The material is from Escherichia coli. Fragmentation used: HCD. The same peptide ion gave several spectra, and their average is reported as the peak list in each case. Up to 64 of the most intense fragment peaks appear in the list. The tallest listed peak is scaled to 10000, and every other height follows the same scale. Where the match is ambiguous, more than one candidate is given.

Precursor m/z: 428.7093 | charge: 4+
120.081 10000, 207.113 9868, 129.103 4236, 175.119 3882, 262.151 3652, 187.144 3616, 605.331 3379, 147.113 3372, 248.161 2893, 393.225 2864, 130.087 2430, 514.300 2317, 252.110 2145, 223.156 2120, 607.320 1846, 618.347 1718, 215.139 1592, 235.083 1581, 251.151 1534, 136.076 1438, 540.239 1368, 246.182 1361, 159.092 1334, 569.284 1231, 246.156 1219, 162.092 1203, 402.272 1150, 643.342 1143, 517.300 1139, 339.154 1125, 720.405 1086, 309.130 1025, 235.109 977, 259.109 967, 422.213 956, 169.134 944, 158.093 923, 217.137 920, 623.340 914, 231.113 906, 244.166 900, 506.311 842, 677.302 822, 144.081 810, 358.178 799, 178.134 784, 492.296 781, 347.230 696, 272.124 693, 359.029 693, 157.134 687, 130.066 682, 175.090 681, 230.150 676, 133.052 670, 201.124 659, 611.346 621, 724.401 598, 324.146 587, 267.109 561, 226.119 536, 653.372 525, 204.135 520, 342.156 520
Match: NHPGVM[+15.9949]THVC[+57.0215]GLFAR
Match probability: 90%
PTMs: oxidation on M6 and carbamidomethylation on C10 | Elemental formula: C73H114N24O20S2 | Calculated mass: 1710.8083 Da | Intensity explained: 22%
Fragment ions: 120.08: imm(F), 158.09: y1-NH3+, 175.12: y1+, 235.08: b2-NH3+, 246.16: y2+, 252.11: b2+, 393.23: y3+, 506.31: y4+